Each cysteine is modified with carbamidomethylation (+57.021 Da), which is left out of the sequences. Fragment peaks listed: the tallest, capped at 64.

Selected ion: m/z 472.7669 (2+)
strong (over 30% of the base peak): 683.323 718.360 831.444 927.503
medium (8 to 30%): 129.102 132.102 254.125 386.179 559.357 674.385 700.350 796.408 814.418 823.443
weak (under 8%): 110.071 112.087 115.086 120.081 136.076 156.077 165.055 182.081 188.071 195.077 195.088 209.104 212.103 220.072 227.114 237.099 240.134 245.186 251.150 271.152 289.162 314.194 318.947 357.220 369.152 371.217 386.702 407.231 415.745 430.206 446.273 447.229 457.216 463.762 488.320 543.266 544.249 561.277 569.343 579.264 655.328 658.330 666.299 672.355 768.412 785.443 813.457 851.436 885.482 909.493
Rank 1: NRDASRLL (near certain)
Mods: none
Chemical formula: C38H69N15O13
Calculated monoisotopic mass: 943.5199 Da
Share of listed intensity explained: 37%
Backbone bonds with an ion: 7 of 7
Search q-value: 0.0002
Organism: Caenorhabditis elegans
Specificity: one end was not made by the enzyme
Residues the ladder does not order: none
Interpreted peaks: imm(R-17) (112.087); y1 (132.102); y2 (245.186); b2-17 (254.125); b2 (271.152); b3-17 (369.152); b3 (386.179); y7-17^2 (407.231); y7^2 (415.745); int RDAS (430.206); b4 (457.216); precursor-18^2 (463.762); y4 (488.320); b5 (544.249); y5 (559.357); a6 (672.355); y6 (674.385); b6-17 (683.323); b6 (700.350); b7-17 (796.408); y7-17 (813.457)

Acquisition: The sample analysed here came from Caenorhabditis elegans. The sample: strain: syp-4::ha(ie29); gfp::cosa-1(meIs8); genotype: HA-tagged SYP-4, GFP-tagged COSA-1; material: meiotic nuclei from germline; time: young adult (48 hours after L1); medium: peptone-enriched nematode growth medium with E. coli OP50; treatment: bait: anti-HA antibody (SYP-4::HA); extract: anti-HA immunoprecipitation, in-gel digestion. For digestion, chymotrypsin was used.